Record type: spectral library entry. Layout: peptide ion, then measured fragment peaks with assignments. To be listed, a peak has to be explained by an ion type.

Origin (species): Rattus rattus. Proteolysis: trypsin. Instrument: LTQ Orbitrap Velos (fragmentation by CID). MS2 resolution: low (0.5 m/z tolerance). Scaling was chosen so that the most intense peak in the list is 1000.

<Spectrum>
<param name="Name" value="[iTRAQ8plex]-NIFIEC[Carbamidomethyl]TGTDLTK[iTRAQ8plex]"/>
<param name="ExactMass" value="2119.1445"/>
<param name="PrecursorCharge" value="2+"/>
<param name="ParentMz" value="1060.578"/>
<productMz>419.32 420.37 451.34 504.44 532.36 552.41 665.52 679.48 680.44 792.54 793.64 921.62 922.61 938.57 1182.67 1199.70 1200.68 1310.63 1311.74 1328.66 1329.66 1441.74 1442.71 1455.69 1456.72 1588.78 1589.80 1701.83 1702.82</productMz>
<y>865 251 344 384 819 313 835 1000 419 839 283 855 546 387 223 527 429 276 224 626 424 423 340 766 772 595 637 343 267</y>
<ion>"b1+" "b1+ isotope" "y1+" "a2+" "b2+" "y2+" "y3+" "b3+" "b3+ isotope" "b4+" "b4+ isotope" "b5+" "b5+ isotope" "y6+" "b7+" "y8+" "y8+ isotope" "y9-H2O+" "y9-H2O+ isotope" "y9+" "y9+ isotope" "y10+" "y10+ isotope" "b10+" "b10+ isotope" "y11+" "y11+ isotope" "y12+" "y12+ isotope"</ion>
</Spectrum>
Confidence in the match: confident

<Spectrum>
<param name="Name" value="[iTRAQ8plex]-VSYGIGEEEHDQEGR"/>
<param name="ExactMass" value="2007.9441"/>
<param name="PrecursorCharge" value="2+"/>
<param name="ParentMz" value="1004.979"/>
<productMz>361.12 376.38 404.39 473.39 489.20 491.37 604.23 636.55 711.49 741.46 796.69 824.61 870.48 881.50 1128.66 1139.83 1185.54 1186.47 1268.86 1298.69 1299.68 1355.63 1356.61 1405.73 1500.65 1518.66 1520.74 1521.81 1587.73 1605.82 1606.87 1777.87</productMz>
<y>110 232 835 106 465 280 122 112 215 172 120 376 306 160 107 188 1000 306 149 322 192 541 152 175 190 321 761 426 136 570 453 115</y>
<ion>"y3+" "a1+" "b1+" "b2-H2O+" "y4+" "b2+" "y5+" "b3-H2O+" "b4+" "y6+" "a5+" "b5+" "y7+" "b6+" "y9+" "b8+" "y10+" "y10+ isotope" "b9+" "y11+" "y11+ isotope" "y12+" "y12+ isotope" "b10+" "y13-H2O+" "y13+" "b11+" "b11+ isotope" "y14-H2O+" "y14+" "y14+ isotope" "b13+"</ion>
</Spectrum>
Confidence in the match: confident

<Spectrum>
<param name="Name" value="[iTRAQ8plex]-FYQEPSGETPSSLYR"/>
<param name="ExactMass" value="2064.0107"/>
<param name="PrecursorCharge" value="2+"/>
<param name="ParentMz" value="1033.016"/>
<productMz>424.34 452.31 587.38 615.35 722.46 723.44 743.47 744.42 823.46 824.54 844.55 872.53 873.53 1175.61 1193.59 1194.56 1242.59 1243.56 1304.60 1322.58 1323.58 1343.59 1344.63 1432.60 1433.64 1434.60 1450.68 1451.63 1613.64</productMz>
<y>91 264 78 142 165 45 261 69 250 73 89 528 139 55 1000 504 164 58 86 202 112 85 50 42 141 62 83 54 396</y>
<ion>"a1+" "b1+" "a2+" "b2+" "y6+" "y6+ isotope" "b3+" "b3+ isotope" "y7+" "y7+ isotope" "a4+" "b4+" "b4+ isotope" "y11-H2O+" "y11+" "y11+ isotope" "b8+" "b8+ isotope" "y12-H2O+" "y12+" "y12+ isotope" "b9+" "b9+ isotope" "y13-H2O+" "y13-NH3+" "y13-NH3+ isotope" "y13+" "y13+ isotope" "y14+"</ion>
</Spectrum>
Confidence in the match: fairly confident